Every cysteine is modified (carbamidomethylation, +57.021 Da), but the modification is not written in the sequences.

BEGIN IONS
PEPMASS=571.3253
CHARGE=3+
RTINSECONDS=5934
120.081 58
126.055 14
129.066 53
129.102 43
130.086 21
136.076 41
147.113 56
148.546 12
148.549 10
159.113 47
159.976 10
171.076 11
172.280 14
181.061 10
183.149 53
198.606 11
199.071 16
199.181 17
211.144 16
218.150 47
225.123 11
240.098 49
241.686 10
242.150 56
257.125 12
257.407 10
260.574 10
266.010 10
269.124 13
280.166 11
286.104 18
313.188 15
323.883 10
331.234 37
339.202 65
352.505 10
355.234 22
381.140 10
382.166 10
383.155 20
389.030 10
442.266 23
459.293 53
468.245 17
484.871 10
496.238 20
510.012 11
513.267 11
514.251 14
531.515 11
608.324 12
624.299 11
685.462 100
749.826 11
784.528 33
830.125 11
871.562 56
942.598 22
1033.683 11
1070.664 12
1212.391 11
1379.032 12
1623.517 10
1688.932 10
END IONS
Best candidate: ESSPLQQASVLLQLAK, probability 99%
Elemental formula: C75H130N20O25 | Mass error: +1.4 ppm | Neutral mass: 1710.954 Da
Annotated peaks: 685.46 -> y6, 339.20 -> int PLQ, 147.11 -> y1, 871.56 -> y8, 459.29 -> y4, 218.15 -> y2, 129.10 -> y1-H2O, 331.23 -> y3, 784.53 -> y7, 442.27 -> y4-NH3, 355.23 -> int LLQ, 942.60 -> y9, 130.09 -> y1-NH3, 496.24 -> b5-H2O, 383.16 -> b4-H2O, 286.10 -> b3-H2O, 199.07 -> b2-H2O, 313.19 -> int QLA, 514.25 -> b5, 1070.66 -> y10, 624.30 -> b6-H2O

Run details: Proteins were proteolysed with trypsin. The mass spectrometer was Q Exactive.